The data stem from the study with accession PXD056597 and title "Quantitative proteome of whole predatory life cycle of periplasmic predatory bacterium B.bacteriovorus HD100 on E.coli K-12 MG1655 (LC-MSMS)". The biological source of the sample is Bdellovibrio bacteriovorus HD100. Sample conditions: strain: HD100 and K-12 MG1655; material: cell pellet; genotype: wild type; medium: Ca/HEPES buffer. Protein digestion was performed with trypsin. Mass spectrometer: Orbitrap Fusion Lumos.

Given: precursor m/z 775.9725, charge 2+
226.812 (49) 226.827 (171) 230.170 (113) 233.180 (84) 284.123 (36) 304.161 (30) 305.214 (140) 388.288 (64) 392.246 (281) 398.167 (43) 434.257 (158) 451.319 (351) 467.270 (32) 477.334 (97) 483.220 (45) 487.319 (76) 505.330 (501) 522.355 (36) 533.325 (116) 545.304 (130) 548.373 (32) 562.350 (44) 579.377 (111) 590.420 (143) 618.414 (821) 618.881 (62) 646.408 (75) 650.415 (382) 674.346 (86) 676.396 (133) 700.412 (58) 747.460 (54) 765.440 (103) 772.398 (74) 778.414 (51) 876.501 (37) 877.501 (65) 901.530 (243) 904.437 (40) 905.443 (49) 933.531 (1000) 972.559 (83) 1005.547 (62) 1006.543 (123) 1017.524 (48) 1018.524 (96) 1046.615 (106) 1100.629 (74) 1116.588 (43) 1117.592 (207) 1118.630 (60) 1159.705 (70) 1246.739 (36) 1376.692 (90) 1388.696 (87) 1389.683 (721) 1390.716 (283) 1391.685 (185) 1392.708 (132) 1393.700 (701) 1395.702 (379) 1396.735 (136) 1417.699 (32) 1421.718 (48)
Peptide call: (+304.21)-SLLPADAQK(+304.21) - secure
Mods: a TMTpro tag on the N-terminus and a TMTpro tag on K9 | Intensity explained: 47% | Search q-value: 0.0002 | Protein's organism: Bdellovibrio bacteriovorus | Neutral mass: 1549.930 Da | Order not fixed by the main ion series: P4-A5
Ions assigned:
933.53 → y6
618.41 → b3
505.33 → b2
650.42 → y3
451.32 → y1
392.25 → b1
901.53 → b6
590.42 → a3
305.21 → cleaved tag
579.38 → y2
1046.62 → y7
765.44 → y4
477.33 → a2
972.56 → b7
487.32 → b2-H2O
1100.63 → b8
1159.71 → y8
483.22 → internal-PADAQ
562.35 → y2-NH3
284.12 → internal-PAD
467.27 → y6++
Likely also present: (+304.21)-EVLTEELQER, 2+, precursor 775.42. Ions: y2 304.16, b2 533.33, y4 545.30, b3 646.41, y5 674.35, b4 747.46, b5 876.50, y7 904.44, b6 1005.55, y8 1017.52, y9 1116.59, b7 1118.63